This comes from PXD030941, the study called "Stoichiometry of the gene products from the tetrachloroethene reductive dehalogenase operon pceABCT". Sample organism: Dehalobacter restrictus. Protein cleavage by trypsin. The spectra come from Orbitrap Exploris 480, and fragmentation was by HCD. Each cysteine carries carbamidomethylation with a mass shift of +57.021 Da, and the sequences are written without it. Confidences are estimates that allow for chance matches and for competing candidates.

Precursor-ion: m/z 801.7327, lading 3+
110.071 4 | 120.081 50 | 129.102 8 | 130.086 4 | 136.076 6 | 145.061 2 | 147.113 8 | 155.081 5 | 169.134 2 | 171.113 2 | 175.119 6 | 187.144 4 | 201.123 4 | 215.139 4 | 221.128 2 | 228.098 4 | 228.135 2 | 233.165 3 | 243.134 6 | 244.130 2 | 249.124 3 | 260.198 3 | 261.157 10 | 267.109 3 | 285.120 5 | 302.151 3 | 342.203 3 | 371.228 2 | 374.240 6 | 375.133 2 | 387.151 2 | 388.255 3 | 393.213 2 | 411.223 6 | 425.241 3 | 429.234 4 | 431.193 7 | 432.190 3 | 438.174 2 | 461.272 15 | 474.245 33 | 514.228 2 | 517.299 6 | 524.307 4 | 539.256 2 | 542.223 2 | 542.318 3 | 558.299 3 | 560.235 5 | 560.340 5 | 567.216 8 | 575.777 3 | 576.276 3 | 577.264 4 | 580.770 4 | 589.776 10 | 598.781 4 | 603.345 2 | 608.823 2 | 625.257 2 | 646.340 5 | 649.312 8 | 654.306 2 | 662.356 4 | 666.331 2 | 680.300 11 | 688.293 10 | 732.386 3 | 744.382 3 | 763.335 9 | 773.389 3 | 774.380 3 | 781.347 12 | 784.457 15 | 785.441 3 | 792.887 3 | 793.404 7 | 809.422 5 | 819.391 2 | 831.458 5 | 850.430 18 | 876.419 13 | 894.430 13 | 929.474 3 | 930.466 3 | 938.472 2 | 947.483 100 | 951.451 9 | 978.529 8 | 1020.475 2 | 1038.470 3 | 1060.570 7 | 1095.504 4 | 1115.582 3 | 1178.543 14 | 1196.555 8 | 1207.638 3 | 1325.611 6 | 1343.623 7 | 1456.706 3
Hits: {"GENHELTIGSGTFIPGFEEQLK": "confident, 99%"}
Mods: none
Molecular formula: C107H163N27O36
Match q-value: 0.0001
Protein's organism: Dehalobacter restrictus
Order taken from the database: G1-H4, S10-G11
Peak annotations:
110.071 → H immonium
120.081 → F immonium
129.102 → y1-H2O
130.086 → y1-NH3
145.061 → int. GS
147.113 → y1
155.081 → int. PG
171.113 → int. IG
187.144 → int. LT-CO
215.139 → int. LT
221.128 → int. TF-CO
243.134 → int. EL
249.124 → int. TF
260.198 → y2
267.109 → int. HE
302.151 → int. PGF
371.228 → y3-NH3
387.151 → int. EEQ
388.255 → y3
431.193 → int. PGFE
438.174 → b4
474.245 → y8++
517.299 → y4
539.256 → b11-H2O++
560.235 → int. PGFEE
567.216 → b5
589.776 → b12-H2O++
598.781 → b12++
646.340 → y5
680.300 → b6
688.293 → int. PGFEEQ
763.335 → b7-H2O
781.347 → b7
793.404 → y6
850.430 → y7
876.419 → b8-H2O
894.430 → b8
929.474 → y8-H2O
947.483 → y8
951.451 → b9
1020.475 → b10-H2O
1060.570 → y9
1095.504 → b11
1178.543 → b12-H2O
1196.555 → b12
1207.638 → y10
1325.611 → b13-H2O
1343.623 → b13
1456.706 → b14